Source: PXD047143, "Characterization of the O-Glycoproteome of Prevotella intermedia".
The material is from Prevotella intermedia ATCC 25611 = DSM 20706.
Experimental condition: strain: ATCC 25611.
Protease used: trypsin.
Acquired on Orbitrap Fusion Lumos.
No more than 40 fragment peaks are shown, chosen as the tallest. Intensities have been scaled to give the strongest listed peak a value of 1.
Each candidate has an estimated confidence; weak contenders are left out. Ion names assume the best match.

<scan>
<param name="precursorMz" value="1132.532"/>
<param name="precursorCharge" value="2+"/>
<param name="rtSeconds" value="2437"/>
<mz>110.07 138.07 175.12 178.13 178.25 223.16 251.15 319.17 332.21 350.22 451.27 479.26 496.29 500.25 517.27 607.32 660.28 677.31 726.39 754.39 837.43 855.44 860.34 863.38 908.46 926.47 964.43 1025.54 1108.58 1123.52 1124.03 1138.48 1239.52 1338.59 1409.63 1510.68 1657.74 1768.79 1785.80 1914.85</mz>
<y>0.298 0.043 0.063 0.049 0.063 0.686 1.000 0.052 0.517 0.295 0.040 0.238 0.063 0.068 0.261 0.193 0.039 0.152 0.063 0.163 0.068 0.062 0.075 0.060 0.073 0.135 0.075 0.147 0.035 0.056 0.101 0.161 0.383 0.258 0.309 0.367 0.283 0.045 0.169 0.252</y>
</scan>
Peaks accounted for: y1 = 175.12, y3 = 319.17, y5 = 517.27, y6 = 677.31, y7 = 863.38, y8 = 964.43, y9 = 1138.48, y10 = 1239.52, y11 = 1338.59, y12 = 1409.63, y13 = 1510.68, y14 = 1657.74, y15 = 1785.80, y16 = 1914.85, b2 = 251.15, b3 = 350.22, b4 = 479.26, b5 = 607.32, b6 = 754.39, b7 = 855.44, b8 = 926.47, b9 = 1025.54, y5-NH3 = 500.25, y6-NH3 = 660.28, y15-NH3 = 1768.79, b3-H2O = 332.21, b7-H2O = 837.43, b8-H2O = 908.46, b10-H2O = 1108.58, a2 = 223.16, a4 = 451.27, a6 = 726.39, prec-H2O²⁺ = 1123.52, prec-NH3²⁺ = 1124.03, H immonium = 110.07
ID: HLVEQFTAVTC(+71.04)TWC(+57.02)PTGSR
Confidence in the match: more likely than not, 75%
Competing matches: something unlisted, less likely, 25%